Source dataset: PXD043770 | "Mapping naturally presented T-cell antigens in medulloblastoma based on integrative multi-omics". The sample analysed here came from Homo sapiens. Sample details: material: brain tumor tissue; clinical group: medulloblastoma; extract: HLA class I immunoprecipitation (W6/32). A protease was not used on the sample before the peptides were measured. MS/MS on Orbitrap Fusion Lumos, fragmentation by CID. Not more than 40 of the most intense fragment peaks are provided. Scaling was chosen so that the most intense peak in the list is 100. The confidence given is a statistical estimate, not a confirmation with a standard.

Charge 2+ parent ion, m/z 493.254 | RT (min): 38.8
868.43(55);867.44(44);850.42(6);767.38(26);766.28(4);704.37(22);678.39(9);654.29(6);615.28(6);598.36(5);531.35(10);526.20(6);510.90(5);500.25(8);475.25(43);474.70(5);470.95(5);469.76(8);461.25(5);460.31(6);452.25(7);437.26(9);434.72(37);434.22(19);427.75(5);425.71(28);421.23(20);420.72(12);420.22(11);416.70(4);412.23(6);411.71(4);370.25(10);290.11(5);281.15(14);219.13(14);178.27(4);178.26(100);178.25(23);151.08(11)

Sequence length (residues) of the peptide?
Peptide length = 9 residues.

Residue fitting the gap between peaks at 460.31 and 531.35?
The observed gap, 71.04, agrees with the residue mass of alanine (A), 71.04.

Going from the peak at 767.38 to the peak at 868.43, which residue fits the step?
Peak-to-peak difference 101.05; matches threonine (T), residue mass 101.05.

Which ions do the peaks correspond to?
219.13 (y2); 290.11 (b3-H2O); 412.23 (y7-H2O²⁺); 421.23 (y7²⁺); 425.71 (b8-H2O²⁺); 434.72 (b8²⁺); 460.31 (y4); 526.20 (b5); 531.35 (y5); 654.29 (b6); 678.39 (y6); 767.38 (b7); 850.42 (b8-H2O); 868.43 (b8)

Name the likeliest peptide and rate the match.
GSYM[+15.9949]AKLTV, 0.99
Likely co-fragmented peptide: KQLGGGYYV (2+, m/z 492.76): 281.15 (y2); 370.25 (b3); 615.28 (y6); 704.37 (b7); 867.44 (b8)